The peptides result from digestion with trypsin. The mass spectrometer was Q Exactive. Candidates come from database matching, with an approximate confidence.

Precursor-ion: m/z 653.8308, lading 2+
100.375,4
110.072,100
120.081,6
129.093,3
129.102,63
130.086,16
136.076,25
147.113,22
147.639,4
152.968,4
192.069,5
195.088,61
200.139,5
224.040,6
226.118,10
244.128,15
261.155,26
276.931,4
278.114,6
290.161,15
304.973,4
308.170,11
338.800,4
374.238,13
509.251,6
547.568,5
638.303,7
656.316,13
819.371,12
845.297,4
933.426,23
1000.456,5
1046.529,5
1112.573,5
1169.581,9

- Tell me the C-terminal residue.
  Lysine, written K.

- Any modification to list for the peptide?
  No, none to report.

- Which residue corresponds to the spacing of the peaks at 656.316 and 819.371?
  For a gap of 163.055, the match is tyrosine (Y), with residue mass 163.063.

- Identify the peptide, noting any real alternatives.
  HGINSFYNLNK
Conf.: confident, 99%

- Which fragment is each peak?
  imm H	110.072
y(1)-H2O	129.102
b(2)	195.088
y(2)	261.155
imm Y	136.076
b(8)	933.426
y(1)	147.113
y(1)-NH3	130.086
y(2)-NH3	244.128
b(3)-H2O	290.161
y(3)	374.238
b(6)	656.316
b(7)	819.371
b(3)	308.170
y(10)	1169.581
b(6)-H2O	638.303
internal-YN	278.114
imm F	120.081
b(5)	509.251
y(9)	1112.573

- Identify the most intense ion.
  The ion imm H gives the peak at m/z 110.072; it corresponds to the immonium ion of histidine.

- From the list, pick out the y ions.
  y1, y2, y3, y9 and y10.